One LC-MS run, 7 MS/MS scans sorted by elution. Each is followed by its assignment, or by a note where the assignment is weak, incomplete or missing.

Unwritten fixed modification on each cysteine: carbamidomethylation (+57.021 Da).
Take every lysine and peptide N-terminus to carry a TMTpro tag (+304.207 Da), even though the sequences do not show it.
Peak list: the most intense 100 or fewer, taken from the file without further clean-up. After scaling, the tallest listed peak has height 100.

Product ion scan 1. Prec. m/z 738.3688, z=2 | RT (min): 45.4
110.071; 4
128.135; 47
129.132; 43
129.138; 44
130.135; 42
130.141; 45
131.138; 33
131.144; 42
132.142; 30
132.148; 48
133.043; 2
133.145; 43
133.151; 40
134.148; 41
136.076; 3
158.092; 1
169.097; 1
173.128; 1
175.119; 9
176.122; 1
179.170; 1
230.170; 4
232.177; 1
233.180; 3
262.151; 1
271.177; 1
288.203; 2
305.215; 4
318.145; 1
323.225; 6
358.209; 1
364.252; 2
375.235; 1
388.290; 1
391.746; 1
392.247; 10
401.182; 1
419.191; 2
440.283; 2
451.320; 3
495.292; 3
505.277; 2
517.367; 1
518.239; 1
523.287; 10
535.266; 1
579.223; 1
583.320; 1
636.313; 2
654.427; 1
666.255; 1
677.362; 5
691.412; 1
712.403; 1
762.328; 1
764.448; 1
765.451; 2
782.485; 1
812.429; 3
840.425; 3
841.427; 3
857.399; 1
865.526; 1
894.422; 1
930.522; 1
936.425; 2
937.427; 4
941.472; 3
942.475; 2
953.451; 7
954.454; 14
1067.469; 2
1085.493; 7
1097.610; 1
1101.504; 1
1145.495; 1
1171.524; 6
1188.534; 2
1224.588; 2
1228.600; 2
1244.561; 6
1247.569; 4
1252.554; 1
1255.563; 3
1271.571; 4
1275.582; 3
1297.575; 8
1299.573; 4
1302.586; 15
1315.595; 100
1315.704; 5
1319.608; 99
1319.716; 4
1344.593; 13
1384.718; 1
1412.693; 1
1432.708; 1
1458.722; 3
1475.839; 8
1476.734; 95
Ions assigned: 175.119 [y1 +R]; 288.203 [y2 +I]; 375.235 [y3 +S]; 535.266 [y4 +C]; 636.313 [y5 +T]; 953.451 [y8 +PGY]; 392.247 [b1 +S]; 523.287 [b2 +M]; 677.362 [b4 +PG]; 840.425 [b5 +Y]; 941.472 [b6 +T]; 1101.504 [b7 +C]; 1188.534 [b8 +S]; 158.092 [y1-NH3]; 271.177 [y2-NH3]; 358.209 [y3-NH3]; 518.239 [y4-NH3]; 936.425 [y8-NH3]; 1067.469 [y9-NH3]; 505.277 [b2-H2O]; 364.252 [a1]; 495.292 [a2]; 812.429 [a5]; 133.043 [imm. C(cam)]; 136.076 [imm. Y]; 305.215 [cleaved tag]; 128.135 [reporter]; 129.132 [reporter]; 129.138 [reporter]; 130.135 [reporter]; 130.141 [reporter]; 131.138 [reporter]; 131.144 [reporter]; 132.142 [reporter]; 132.148 [reporter]; 133.145 [reporter]; 133.151 [reporter]; 134.148 [reporter]; 176.122 [y1 iso1]; 841.427 [b5 iso1]; 942.475 [b6 iso1]
Matches:
1) SMPGYTCSIR | 90%
Elemental formula: C56[13C]7H103N15[15N]2O19S2 | Mass error: -0.2 ppm | Backbone bonds with an ion: 8 of 9 | Source protein: Twinfilin-1 (Twf1, Q5RJR2) | Residues: 258-267

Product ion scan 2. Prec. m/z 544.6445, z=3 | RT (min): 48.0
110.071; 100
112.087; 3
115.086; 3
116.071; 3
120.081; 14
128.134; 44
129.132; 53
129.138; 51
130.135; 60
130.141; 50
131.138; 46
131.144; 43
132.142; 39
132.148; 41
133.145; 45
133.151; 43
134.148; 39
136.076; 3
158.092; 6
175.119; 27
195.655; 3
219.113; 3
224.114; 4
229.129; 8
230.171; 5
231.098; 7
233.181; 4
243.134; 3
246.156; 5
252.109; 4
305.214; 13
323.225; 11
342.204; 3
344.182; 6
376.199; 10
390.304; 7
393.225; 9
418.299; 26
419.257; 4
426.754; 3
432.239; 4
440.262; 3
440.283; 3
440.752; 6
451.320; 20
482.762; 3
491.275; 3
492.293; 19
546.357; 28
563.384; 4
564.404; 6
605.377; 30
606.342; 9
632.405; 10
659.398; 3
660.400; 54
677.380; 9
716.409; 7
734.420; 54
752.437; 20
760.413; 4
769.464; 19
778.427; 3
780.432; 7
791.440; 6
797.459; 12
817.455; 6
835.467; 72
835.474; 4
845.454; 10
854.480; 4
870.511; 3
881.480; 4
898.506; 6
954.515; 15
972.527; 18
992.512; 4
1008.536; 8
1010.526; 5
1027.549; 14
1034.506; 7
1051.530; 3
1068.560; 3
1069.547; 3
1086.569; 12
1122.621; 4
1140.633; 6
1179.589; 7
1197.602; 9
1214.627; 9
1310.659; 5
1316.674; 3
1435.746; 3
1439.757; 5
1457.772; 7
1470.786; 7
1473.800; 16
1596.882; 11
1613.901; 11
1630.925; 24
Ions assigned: 175.119 [y1 +R]; 246.156 [y2 +A]; 393.225 [y3 +F]; 492.293 [y4 +V]; 605.377 [y5 +I]; 734.420 [y6 +E]; 835.467 [y7 +T]; 972.527 [y8 +H]; 1086.569 [y9 +N]; 1214.627 [y10 +Q]; 418.299 [b1 +L]; 546.357 [b2 +Q]; 660.400 [b3 +N]; 797.459 [b4 +H]; 898.506 [b5 +T]; 1027.549 [b6 +E]; 1140.633 [b7 +I]; 158.092 [y1-NH3]; 229.129 [y2-NH3]; 376.199 [y3-NH3]; 716.409 [y6-H2O]; 817.455 [y7-H2O]; 954.515 [y8-H2O]; 1068.560 [y9-H2O]; 1069.547 [y9-NH3]; 1197.602 [y10-NH3]; 780.432 [b4-NH3]; 881.480 [b5-NH3]; 440.752 [b5-H2O++]; 1010.526 [b6-NH3]; 1122.621 [b7-H2O]; 390.304 [a1]; 632.405 [a3]; 769.464 [a4]; 870.511 [a5]; 219.113 [internal FA]; 224.114 [internal NH-CO]; 231.098 [internal TE]; 243.134 [internal EI]; 252.109 [internal NH]; 342.204 [internal EIV]; 344.182 [internal TEI]; 110.071 [imm. H]; 112.087 [imm. R-NH3]; 120.081 [imm. F]; 305.214 [cleaved tag]; 128.134 [reporter]; 129.132 [reporter]; 129.138 [reporter]; 130.135 [reporter]; 130.141 [reporter]; 131.138 [reporter]; 131.144 [reporter]; 132.142 [reporter]; 132.148 [reporter]; 133.145 [reporter]; 133.151 [reporter]; 134.148 [reporter]
Matches:
1) LQNHTEIVFAR | 99%
Elemental formula: C67[13C]7H119N19[15N]2O20 | Mass error: +0.1 ppm | Backbone bonds with an ion: 10 of 10 | Source protein: Sodium/potassium-transporting ATPase subunit alpha-3 (Atp1a3, P06687) | Residues: 672-682

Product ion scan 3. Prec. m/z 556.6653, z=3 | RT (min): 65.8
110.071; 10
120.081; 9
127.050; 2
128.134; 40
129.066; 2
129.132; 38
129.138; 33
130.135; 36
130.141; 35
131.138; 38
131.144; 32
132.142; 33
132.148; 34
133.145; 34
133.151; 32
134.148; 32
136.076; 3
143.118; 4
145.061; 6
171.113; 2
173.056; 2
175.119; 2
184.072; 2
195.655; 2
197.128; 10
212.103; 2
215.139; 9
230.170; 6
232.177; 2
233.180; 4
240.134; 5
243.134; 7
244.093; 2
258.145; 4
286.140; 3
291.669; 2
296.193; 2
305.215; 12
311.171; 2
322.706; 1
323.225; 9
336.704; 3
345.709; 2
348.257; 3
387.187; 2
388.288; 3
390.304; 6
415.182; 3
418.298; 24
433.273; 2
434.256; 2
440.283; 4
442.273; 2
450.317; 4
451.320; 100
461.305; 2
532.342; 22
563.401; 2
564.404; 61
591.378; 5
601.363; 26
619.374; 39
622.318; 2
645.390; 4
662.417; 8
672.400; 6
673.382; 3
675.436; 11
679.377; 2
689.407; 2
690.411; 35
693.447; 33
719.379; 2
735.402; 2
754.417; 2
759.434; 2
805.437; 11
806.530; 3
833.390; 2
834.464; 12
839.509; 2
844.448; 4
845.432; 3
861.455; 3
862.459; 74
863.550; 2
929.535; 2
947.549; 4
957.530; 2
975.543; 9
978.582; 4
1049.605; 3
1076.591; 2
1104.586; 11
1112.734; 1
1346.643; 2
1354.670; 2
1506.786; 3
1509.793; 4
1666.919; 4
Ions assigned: 451.320 [y1 +K]; 564.404 [y2 +I]; 693.447 [y3 +E]; 806.530 [y4 +L]; 863.550 [y5 +G]; 978.582 [y6 +N[Deamidated]]; 418.298 [b1 +I]; 532.342 [b2 +N]; 619.374 [b3 +S]; 690.411 [b4 +A]; 805.437 [b5 +N[Deamidated]]; 862.459 [b6 +G]; 975.543 [b7 +L]; 1104.586 [b8 +E]; 675.436 [y3-H2O]; 601.363 [b3-H2O]; 672.400 [b4-H2O]; 673.382 [b4-NH3]; 844.448 [b6-H2O]; 845.432 [b6-NH3]; 957.530 [b7-H2O]; 390.304 [a1]; 591.378 [a3]; 662.417 [a4]; 834.464 [a6]; 947.549 [a7]; 1076.591 [a8]; 143.118 [internal GL-CO]; 145.061 [internal N[Deamidated]G-CO]; 171.113 [internal GL]; 173.056 [internal N[Deamidated]G]; 215.139 [internal LE-CO]; 243.134 [internal LE]; 244.093 [internal AN[Deamidated]G]; 286.140 [internal N[Deamidated]GL]; 415.182 [internal N[Deamidated]GLE]; 305.215 [cleaved tag]; 128.134 [reporter]; 129.132 [reporter]; 129.138 [reporter]; 130.135 [reporter]; 130.141 [reporter]; 131.138 [reporter]; 131.144 [reporter]; 132.142 [reporter]; 132.148 [reporter]; 133.145 [reporter]; 133.151 [reporter]; 134.148 [reporter]
Matches:
1) INSAN[Deamidated]GLEIK | 99%
Elemental formula: C61[13C]14H128N14[15N]4O23 | Mass error: -0.6 ppm | Backbone bonds with an ion: 9 of 9 | Source protein: Limbic system-associated membrane protein (Lsamp, Q62813) | Residues: 258-267

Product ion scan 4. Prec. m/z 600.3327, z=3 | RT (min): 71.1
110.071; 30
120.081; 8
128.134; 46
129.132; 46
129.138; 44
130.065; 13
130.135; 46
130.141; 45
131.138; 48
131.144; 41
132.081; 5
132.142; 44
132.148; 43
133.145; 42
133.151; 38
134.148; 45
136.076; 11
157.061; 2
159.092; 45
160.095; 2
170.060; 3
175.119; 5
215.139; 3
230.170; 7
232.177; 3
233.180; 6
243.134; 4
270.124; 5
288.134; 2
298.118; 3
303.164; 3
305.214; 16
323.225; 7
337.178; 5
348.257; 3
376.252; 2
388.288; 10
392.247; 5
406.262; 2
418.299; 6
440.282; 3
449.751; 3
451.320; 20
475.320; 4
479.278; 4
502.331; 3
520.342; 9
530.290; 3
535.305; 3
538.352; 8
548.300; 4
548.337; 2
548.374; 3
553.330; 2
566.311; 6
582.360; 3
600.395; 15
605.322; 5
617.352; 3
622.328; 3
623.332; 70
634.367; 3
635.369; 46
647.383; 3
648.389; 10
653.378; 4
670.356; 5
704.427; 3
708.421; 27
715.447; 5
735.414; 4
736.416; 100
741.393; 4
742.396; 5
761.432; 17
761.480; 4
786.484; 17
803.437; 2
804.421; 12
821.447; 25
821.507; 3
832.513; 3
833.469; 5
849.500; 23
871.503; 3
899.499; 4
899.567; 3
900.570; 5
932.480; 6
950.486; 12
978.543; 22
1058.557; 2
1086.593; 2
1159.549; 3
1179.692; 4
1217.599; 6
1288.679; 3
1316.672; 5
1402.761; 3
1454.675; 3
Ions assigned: -
Matches: unknown

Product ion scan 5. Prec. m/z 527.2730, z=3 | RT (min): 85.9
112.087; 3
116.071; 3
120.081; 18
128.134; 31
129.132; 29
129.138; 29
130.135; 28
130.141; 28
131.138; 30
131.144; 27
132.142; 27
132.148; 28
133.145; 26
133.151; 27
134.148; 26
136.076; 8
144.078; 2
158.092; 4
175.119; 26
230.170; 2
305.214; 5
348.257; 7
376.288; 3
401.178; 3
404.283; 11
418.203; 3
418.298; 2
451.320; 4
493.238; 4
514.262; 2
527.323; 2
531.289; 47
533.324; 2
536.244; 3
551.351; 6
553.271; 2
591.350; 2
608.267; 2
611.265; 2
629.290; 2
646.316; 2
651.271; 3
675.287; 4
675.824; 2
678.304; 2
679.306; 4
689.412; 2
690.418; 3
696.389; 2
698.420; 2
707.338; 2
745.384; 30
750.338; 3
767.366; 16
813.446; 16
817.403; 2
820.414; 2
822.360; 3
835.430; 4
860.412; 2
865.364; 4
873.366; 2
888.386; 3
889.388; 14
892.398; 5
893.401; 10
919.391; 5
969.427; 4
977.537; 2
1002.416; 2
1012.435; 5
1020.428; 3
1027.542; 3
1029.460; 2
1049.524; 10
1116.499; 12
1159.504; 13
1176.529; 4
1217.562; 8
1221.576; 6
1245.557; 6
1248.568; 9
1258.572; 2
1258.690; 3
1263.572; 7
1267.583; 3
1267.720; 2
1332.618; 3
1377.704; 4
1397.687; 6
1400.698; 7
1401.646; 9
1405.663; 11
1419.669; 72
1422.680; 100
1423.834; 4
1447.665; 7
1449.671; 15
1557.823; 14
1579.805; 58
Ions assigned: 175.119 [y1 +R]; 418.203 [y4 +GGE]; 531.289 [y5 +I]; 646.316 [y6 +D]; 745.384 [y7 +V]; 1029.460 [y9 +FD[Cation:Na]]; 1176.529 [y10 +F]; 404.283 [b1 +V]; 551.351 [b2 +F]; 698.420 [b3 +F]; 835.430 [b4 +D[Cation:Na]]; 1049.524 [b6 +VD]; 158.092 [y1-NH3]; 401.178 [y4-NH3]; 514.262 [y5-NH3]; 629.290 [y6-NH3]; 865.364 [y8-NH3]; 1012.435 [y9-NH3]; 1159.504 [y10-NH3]; 376.288 [a1]; 1579.805 [p]; 112.087 [imm. R-NH3]; 120.081 [imm. F]; 305.214 [cleaved tag]; 128.134 [reporter]; 129.132 [reporter]; 129.138 [reporter]; 130.135 [reporter]; 130.141 [reporter]; 131.138 [reporter]; 131.144 [reporter]; 132.142 [reporter]; 132.148 [reporter]; 133.145 [reporter]; 133.151 [reporter]; 134.148 [reporter]
Matches:
1) VFFDVDIGGER + a sodium ion in place of a proton (+21.982 Da) (site open) | 90%

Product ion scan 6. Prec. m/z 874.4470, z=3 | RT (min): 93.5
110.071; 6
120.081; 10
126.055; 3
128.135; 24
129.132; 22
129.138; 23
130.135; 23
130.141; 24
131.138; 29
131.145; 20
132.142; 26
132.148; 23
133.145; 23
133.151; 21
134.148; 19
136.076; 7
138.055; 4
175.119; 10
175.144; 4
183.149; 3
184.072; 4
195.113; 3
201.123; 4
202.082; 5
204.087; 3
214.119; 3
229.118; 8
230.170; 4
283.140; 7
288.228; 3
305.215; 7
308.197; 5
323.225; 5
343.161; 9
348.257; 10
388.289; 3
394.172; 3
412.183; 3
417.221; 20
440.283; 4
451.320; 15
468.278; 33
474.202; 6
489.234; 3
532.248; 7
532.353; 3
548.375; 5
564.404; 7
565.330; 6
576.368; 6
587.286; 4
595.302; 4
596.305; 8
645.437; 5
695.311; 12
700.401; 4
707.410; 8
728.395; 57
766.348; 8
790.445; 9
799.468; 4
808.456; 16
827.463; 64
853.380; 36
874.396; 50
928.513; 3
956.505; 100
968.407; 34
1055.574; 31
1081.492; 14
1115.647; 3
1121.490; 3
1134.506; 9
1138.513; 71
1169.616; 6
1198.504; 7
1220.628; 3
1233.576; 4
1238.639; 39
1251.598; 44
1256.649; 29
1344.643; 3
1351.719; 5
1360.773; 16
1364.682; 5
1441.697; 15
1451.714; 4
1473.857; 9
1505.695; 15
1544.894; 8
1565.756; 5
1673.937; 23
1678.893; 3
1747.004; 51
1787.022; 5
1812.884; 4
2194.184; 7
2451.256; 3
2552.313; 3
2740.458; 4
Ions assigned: 175.119 [y1 +R]; 417.221 [y3 +QN]; 532.248 [y4 +D]; 695.311 [y5 +Y]; 766.348 [y6 +A]; 853.380 [y7 +S]; 968.407 [y8 +D]; 1081.492 [y9 +I]; 1138.513 [y10 +G]; 1251.598 [y11 +L]; 1364.682 [y12 +I]; 1451.714 [y13 +S]; 1565.756 [y14 +N]; 468.278 [b1 +Y]; 565.330 [b2 +P]; 728.395 [b3 +Y]; 827.463 [b4 +V]; 956.505 [b5 +E]; 1055.574 [b6 +V]; 1169.616 [b7 +N]; 1256.649 [b8 +S]; 1121.490 [y10-NH3]; 1233.576 [y11-H2O]; 1238.639 [b8-H2O]; 1351.719 [b9-H2O]; 440.283 [a1]; 700.401 [a3]; 799.468 [a4]; 928.513 [a5]; 184.072 [internal NS-H2O]; 201.123 [internal SI]; 202.082 [internal NS]; 214.119 [internal VN]; 229.118 [internal VE]; 343.161 [internal EVN]; 489.234 [internal PYVE]; 136.076 [imm. Y]; 305.215 [cleaved tag]; 128.135 [reporter]; 129.132 [reporter]; 129.138 [reporter]; 130.135 [reporter]; 130.141 [reporter]; 131.138 [reporter]; 131.145 [reporter]; 132.142 [reporter]; 132.148 [reporter]; 133.145 [reporter]; 133.151 [reporter]; 134.148 [reporter]
Matches:
1) YPYVEVNSILGIDSAYDQNR selected as M+1 | 99%
Elemental formula: C111[13C]7H179N27[15N]2O38 | Backbone bonds with an ion: 18 of 19

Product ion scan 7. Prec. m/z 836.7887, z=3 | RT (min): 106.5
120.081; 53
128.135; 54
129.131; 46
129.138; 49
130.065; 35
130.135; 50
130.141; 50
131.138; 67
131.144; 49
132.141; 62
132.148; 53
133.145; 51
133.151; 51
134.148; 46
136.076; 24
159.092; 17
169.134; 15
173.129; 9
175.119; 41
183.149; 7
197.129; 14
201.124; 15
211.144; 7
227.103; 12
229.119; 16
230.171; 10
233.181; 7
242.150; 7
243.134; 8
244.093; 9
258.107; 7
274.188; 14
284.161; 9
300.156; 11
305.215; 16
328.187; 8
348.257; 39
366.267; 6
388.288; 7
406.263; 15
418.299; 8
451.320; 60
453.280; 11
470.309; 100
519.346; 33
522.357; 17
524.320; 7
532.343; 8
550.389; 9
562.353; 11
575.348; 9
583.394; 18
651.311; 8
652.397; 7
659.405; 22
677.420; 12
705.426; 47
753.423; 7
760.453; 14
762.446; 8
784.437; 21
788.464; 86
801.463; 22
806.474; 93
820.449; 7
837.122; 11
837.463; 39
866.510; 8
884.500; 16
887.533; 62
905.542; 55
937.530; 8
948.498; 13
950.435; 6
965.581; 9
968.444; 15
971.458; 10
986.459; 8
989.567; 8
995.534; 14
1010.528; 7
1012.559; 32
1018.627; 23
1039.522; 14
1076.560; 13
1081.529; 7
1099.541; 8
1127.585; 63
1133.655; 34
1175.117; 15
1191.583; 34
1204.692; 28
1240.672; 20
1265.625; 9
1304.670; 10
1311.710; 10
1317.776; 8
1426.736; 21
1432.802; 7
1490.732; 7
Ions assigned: 175.119 [y1 +R]; 274.188 [y2 +V]; 470.309 [y4 +PV]; 583.394 [y5 +L]; 801.463 [y6 +W[Dioxidation]]; 948.498 [y7 +M[Oxidation]]; 1076.560 [y8 +Q]; 1191.583 [y9 +D]; 1304.670 [y10 +I]; 1490.732 [y12 +DA]; 406.263 [b1 +T]; 519.346 [b2 +L]; 705.426 [b3 +W]; 806.474 [b4 +T]; 905.542 [b5 +V]; 1018.627 [b6 +L]; 1133.655 [b7 +D]; 1204.692 [b8 +A]; 1317.776 [b9 +I]; 1432.802 [b10 +D]; 453.280 [y4-NH3]; 784.437 [y6-NH3]; 884.500 [y7-CH4SO]; 1012.559 [y8-CH4SO]; 1127.585 [y9-CH4SO]; 1240.672 [y10-CH4SO]; 1311.710 [y11-CH4SO]; 1426.736 [y12-CH4SO]; 788.464 [b4-H2O]; 887.533 [b5-H2O]; 169.134 [internal PV-CO]; 173.129 [internal TV-CO]; 183.149 [internal LP-CO]; 197.129 [internal PV]; 201.124 [internal TV]; 211.144 [internal LP]; 229.119 [internal LD]; 244.093 [internal DQ]; 300.156 [internal LDA]; 328.187 [internal VLD]; 159.092 [imm. W]; 305.215 [cleaved tag]; 128.135 [reporter]; 129.131 [reporter]; 129.138 [reporter]; 130.135 [reporter]; 130.141 [reporter]; 131.138 [reporter]; 131.144 [reporter]; 132.141 [reporter]; 132.148 [reporter]; 133.145 [reporter]; 133.151 [reporter]; 134.148 [reporter]
Matches:
1) TLWTVLDAIDQM[Oxidation]W[Dioxidation]LPVVR | 90%
Elemental formula: C109[13C]7H183N25[15N]2O32S | Mass error: +1.0 ppm | Backbone bonds with an ion: 16 of 17 | Source protein: Phosphoglycerate mutase 1 (Pgam1, P25113) | Residues: 66-83

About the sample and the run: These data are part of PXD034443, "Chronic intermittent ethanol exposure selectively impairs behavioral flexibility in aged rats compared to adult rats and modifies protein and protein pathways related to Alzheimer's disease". Sample organism: Rattus norvegicus. The sample: material: hippocampus; time: aged (70 weeks old at start); tmt mix: ethanol gavage and water gavage rats; fraction: 4. Cleavage enzyme: trypsin. Data acquired on Q Exactive HF.